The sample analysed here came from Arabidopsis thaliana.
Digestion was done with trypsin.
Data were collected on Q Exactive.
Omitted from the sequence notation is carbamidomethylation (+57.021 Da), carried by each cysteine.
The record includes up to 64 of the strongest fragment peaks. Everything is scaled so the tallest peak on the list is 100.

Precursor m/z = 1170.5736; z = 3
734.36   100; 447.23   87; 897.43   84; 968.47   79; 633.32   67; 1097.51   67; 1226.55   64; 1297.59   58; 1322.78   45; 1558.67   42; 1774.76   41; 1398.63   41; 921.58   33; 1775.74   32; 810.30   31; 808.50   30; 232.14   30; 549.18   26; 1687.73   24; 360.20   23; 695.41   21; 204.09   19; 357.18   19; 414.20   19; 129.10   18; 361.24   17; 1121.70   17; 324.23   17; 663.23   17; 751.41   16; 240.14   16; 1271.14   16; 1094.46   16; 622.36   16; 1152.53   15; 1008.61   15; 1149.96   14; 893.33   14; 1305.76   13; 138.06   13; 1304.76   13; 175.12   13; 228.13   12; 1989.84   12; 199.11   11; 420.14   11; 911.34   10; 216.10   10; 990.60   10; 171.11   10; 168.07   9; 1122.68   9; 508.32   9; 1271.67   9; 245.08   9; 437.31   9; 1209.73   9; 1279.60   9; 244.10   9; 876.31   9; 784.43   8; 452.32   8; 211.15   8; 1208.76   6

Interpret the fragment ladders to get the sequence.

The precursor is at m/z 1170.5736, its charge is 3+, and its neutral mass is 3508.699 Da.

The y-ion series, read from the C-terminus, with a start of 19.018 (water plus a proton):
y1 175.12: +156.10 = R
y2 232.14: +57.02 = G
y3 360.20: +128.06 = Q
y4 447.23: +87.03 = S
y5 633.32: +186.09 = W
y6 734.36: +101.04 = T
y7 897.43: +163.07 = Y
y8 968.47: +71.04 = A
y9 1097.51: +129.04 = E
y10 1226.55: +129.04 = E
y11 1297.59: +71.04 = A
y12 1398.63: +101.04 = T
y13 1558.67: +160.04 = C(+57.02)
y14 1687.73: +129.06 = E
y15 1774.76: +87.03 = S
y17 1989.84: +215.08 = a gap, perhaps N + T, or Q + S
Whole peptide (MH+) minus the last y ion: 1519.87 = an open gap

Reading the b ions from the N-terminus, with a proton (1.007) as the start:
b2 228.13: +227.12 = a gap, perhaps A + R, or L/I + N, or Q + V
b3 357.18: +129.05 = E
b? 695.41: +338.23 = an open gap
b? 808.50: +113.09 = L/I
b? 921.58: +113.08 = L/I
b? 1008.61: +87.03 = S
b? 1121.70: +113.09 = L/I
b? 1322.78: +201.08 = a gap, perhaps N + S

Joining the ladders at b 1322.78 and y 1989.84: 198.09 = a gap, perhaps P + T

So far the sequence reads [227.12]E[338.23]LLSL[201.08][198.09][215.08]SECTAEEAYTWSQGR, with masses in place of the unread parts. Read L as L or I.

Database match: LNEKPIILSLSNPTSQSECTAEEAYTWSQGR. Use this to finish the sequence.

227.12: LN, 227.127 by calculation
338.23: KPI, 338.232 by calculation
201.08: SN, 201.075 by calculation
198.09: PT, 198.100 by calculation
215.08: SQ, 215.091 by calculation
The whole peptide comes to 3508.678 Da, against 3508.699 measured.

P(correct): 99%
Peak identities:
m/z 734.36: y6
m/z 447.23: y4
m/z 897.43: y7
m/z 968.47: y8
m/z 633.32: y5
m/z 1097.51: y9
m/z 1226.55: y10
m/z 1297.59: y11
m/z 1322.78: b12
m/z 1558.67: y13
m/z 1774.76: y15
m/z 1398.63: y12
m/z 921.58: b8
m/z 808.50: b7
m/z 232.14: y2
m/z 1687.73: y14
m/z 360.20: y3
m/z 695.41: b6
m/z 357.18: b3
m/z 414.20: int(PTSQ)
m/z 1121.70: b10
m/z 324.23: int(PII)
m/z 1008.61: b9
m/z 1305.76: b12-NH3
m/z 1304.76: b12-H2O
m/z 175.12: y1
m/z 228.13: b2
m/z 1989.84: y17
m/z 199.11: int(PT)
m/z 216.10: int(SQ)
m/z 990.60: b9-H2O
m/z 171.11: int(PT-CO)
m/z 437.31: int(PIIL)
m/z 244.10: int(NE)
m/z 452.32: int(KPII)
m/z 211.15: int(PI)